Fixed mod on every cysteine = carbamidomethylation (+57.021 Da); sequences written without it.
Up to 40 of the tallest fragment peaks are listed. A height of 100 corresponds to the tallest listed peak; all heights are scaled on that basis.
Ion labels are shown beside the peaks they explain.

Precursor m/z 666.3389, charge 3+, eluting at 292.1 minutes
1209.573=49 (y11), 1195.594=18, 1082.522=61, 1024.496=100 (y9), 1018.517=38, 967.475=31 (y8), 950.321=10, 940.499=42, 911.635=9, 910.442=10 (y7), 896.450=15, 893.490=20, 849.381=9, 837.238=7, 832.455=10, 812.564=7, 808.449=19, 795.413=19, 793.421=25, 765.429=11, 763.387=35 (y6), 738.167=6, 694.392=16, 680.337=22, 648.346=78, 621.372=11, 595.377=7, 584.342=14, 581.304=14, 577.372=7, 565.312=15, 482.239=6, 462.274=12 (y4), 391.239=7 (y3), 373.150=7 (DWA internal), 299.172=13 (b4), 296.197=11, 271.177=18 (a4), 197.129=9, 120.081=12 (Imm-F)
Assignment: AGGIIGTAFGQGGFDWAMLK
Match confidence: 90%
Modifications: none
Molecular formula: C92H137N23O25S
Matched intensity: 36%
Protein: NAD/NADP octopine/nopaline dehydrogenase, alpha-helical domain-containing protein (BN1205_083830, V4ZJ48)
Residues: 119-138
Protein's organism: Toxoplasma gondii
Observed mass: 1995.995 Da

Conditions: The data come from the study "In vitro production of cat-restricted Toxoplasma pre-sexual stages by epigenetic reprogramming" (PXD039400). Species listed for the study: Homo sapiens and Toxoplasma gondii RH. Infected human fibroblasts were lysed in cell lysis buffer. Proteins were stacked on a NuPAGE gel and digested in-gel with trypsin. NanoLC-MS/MS used a 200 cm µPAC column, a 360-min gradient and a Q Exactive HF. Proteolytic enzyme: trypsin. MS/MS acquired on Q Exactive HF.